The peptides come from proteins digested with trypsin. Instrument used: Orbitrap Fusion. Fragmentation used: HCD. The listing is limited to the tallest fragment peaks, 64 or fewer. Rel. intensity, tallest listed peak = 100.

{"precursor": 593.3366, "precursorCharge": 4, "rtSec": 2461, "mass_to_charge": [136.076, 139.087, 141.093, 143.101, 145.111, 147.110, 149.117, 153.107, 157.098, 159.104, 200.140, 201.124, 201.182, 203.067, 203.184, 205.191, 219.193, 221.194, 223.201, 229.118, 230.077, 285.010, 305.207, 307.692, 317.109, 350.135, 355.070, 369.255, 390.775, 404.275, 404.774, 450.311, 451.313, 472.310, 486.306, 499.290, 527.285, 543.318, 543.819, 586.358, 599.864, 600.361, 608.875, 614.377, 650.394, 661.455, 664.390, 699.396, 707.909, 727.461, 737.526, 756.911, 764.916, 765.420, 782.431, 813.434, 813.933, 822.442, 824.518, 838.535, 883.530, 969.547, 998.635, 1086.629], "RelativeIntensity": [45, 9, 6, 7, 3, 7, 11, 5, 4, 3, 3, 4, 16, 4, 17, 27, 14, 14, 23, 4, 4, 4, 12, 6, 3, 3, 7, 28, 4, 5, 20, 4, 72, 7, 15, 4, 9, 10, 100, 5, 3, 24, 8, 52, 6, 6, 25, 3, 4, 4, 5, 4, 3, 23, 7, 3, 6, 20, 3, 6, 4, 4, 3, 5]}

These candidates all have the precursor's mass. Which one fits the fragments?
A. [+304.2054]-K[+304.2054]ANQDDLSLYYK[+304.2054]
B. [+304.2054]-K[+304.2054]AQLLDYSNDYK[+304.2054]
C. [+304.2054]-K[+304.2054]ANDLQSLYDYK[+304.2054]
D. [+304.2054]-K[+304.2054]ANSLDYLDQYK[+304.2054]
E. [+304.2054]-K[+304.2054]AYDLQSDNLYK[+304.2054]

E, that is, [+304.2054]-K[+304.2054]AYDLQSDNLYK[+304.2054].

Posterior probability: 0.99
Fragment assignments:
451.313	y1
614.377	y2
307.692	y2 2+
727.461	y3
369.255	b1 2+
404.774	b2 2+
486.306	b3 2+
1086.629	b4
543.819	b4 2+
600.361	b5 2+
664.390	b6 2+
707.909	b7 2+
765.420	b8 2+
822.442	b9 2+
699.396	b7-NH3 2+
756.911	b8-NH3 2+
813.434	b9-H2O 2+
813.933	b9-NH3 2+
203.067	internal SD
229.118	internal DL
230.077	internal DN
317.109	internal SDN
350.135	internal AYD
136.076	imm Y